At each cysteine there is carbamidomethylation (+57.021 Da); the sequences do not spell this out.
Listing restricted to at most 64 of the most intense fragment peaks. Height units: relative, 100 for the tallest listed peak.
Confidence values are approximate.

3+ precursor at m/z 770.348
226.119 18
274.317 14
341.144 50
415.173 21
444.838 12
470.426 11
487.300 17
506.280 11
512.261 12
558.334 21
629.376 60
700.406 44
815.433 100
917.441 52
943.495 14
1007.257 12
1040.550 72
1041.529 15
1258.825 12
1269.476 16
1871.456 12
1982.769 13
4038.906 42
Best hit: YNHFDFADGSDPQDAAAAVAAR
Confidence in the match: fairly high, 90%
Mods: none; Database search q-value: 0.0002; Protein match: NTF2-like protein (BJF96_g8486, A0AA45AIR0); Location: 291-312; Taxon: Verticillium dahliae; Observed mass: 2308.022 Da
Interpreted peaks:
487.300  y(5)
558.334  y(6)
629.376  y(7)
700.406  y(8)
815.433  y(9)
943.495  y(10)
1040.550  y(11)
415.173  b(3)
1269.476  b(11)
512.261  y(11)-NH3++
226.119  int(PQ)
341.144  int(DPQ)

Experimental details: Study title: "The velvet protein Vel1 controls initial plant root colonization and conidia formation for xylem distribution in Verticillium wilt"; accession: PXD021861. Species sampled: Verticillium dahliae JR2. Conditions of this sample: strain: JR2; material: mycelium; medium: potato dextrose medium; time: 72 h growth; extract: GFP-Trap affinity pull-down. Enzyme: trypsin. The instrument used was Q Exactive HF. Where isotope peaks gave a fragment's charge, it was converted to its singly charged m/z.